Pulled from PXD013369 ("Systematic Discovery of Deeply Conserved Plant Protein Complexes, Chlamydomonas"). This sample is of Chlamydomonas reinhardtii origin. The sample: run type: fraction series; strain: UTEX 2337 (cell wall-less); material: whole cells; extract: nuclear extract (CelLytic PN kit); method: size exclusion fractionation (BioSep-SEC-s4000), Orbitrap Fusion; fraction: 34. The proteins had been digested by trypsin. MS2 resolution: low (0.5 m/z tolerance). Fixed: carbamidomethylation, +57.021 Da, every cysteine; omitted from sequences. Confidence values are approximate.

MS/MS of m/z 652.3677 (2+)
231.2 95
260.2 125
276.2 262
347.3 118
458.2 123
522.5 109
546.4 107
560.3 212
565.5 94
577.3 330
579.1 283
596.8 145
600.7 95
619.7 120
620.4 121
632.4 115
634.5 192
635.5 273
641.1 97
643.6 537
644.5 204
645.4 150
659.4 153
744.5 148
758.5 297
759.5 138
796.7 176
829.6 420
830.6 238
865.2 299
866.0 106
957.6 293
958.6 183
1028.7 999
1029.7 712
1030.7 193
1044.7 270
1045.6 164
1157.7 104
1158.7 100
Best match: FKAQAVVNGEIK
Estimated confidence: 99%
Competing matches: none
Modified residues: none; Precursor error: -6.7 ppm; Explained intensity: 66%; Bonds covered: 9 of 11; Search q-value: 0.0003; Protein match: Peroxiredoxin (CHLRE_02g114600v5, A8I2V3); Residues: 12-23; Neutral mass: 1302.721 Da
Peak labels:
231.2 95 none
260.2 125 y2
276.2 262 b2
347.3 118 b3
458.2 123 b4-NH3
522.5 109 none
546.4 107 b5
560.3 212 y5
565.5 94 none
577.3 330 none
579.1 283 y11++
596.8 145 none
600.7 95 none
619.7 120 none
620.4 121 none
632.4 115 none
634.5 192 none
635.5 273 none
641.1 97 none
643.6 537 prec-H2O++
644.5 204 none
645.4 150 none
659.4 153 y6
744.5 148 b7
758.5 297 y7
759.5 138 y7 13C
796.7 176 none
829.6 420 y8
830.6 238 y8 13C
865.2 299 none
866.0 106 none
957.6 293 y9
958.6 183 y9 13C
1028.7 999 y10
1029.7 712 y10 13C
1030.7 193 none
1044.7 270 b10
1045.6 164 b10 13C
1157.7 104 b11
1158.7 100 none